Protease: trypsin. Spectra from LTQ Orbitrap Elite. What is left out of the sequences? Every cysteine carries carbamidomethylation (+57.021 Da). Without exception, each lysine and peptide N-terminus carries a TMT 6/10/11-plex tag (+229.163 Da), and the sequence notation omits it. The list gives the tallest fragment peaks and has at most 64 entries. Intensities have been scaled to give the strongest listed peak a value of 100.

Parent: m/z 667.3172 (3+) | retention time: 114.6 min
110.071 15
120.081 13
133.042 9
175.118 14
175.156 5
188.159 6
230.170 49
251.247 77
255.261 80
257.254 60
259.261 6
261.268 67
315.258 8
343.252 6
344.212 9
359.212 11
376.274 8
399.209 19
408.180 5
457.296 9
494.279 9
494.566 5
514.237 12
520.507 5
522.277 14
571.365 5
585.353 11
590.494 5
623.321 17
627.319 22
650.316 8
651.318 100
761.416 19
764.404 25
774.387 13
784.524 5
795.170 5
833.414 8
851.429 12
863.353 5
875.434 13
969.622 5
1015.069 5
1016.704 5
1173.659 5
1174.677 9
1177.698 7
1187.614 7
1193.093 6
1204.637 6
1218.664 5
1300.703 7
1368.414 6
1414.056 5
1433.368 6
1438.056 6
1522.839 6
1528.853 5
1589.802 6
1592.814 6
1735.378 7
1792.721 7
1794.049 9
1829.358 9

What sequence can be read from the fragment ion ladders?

Precursor: m/z 667.3172; charge: 3+; neutral mass: 1998.930 Da.

y ions in order from the C-terminus, measured from water plus a proton (19.018):
y1 175.118: +156.100 = R
y3 399.209: +224.091 = a gap that could be H + S
y4 514.237: +115.028 = D
y5 627.319: +113.082 = L/I
y6 774.387: +147.068 = F
y7 875.434: +101.047 = T
Difference between MH+ and the last y ion: 1124.50 = a stretch of undetermined residues

b ladder, starting at 1.007 for a proton, read from the N-terminus:
b1 359.212: +358.205 = E with the terminal +229.16
b2 522.277: +163.065 = Y
b3 651.318: +129.041 = E
b4 764.404: +113.086 = L/I
b5 851.429: +87.025 = S

Joining the ladders at b 851.429 and y 875.434: 274.08 = a gap that could be C(+57.02) + N

What the steps support is EYELS[274.08]TFLD[224.091]R; they leave the rest open. Each L may be isoleucine.

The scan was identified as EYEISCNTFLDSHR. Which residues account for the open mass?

Gap 274.08 -> C(cam)N (274.074)
Gap 224.091 -> SH (224.091)
The peptide's calculated mass is 1998.931 Da.

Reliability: 99%
Interpreted peaks:
- 110.071: imm(H)
- 120.081: imm(F)
- 133.042: imm(C(cam))
- 175.118: y1
- 230.170: tag ion
- 359.212: b1
- 399.209: y3
- 494.279: a2
- 514.237: y4
- 522.277: b2
- 623.321: a3
- 627.319: y5
- 651.318: b3
- 764.404: b4
- 774.387: y6
- 833.414: b5-H2O
- 851.429: b5
- 875.434: y7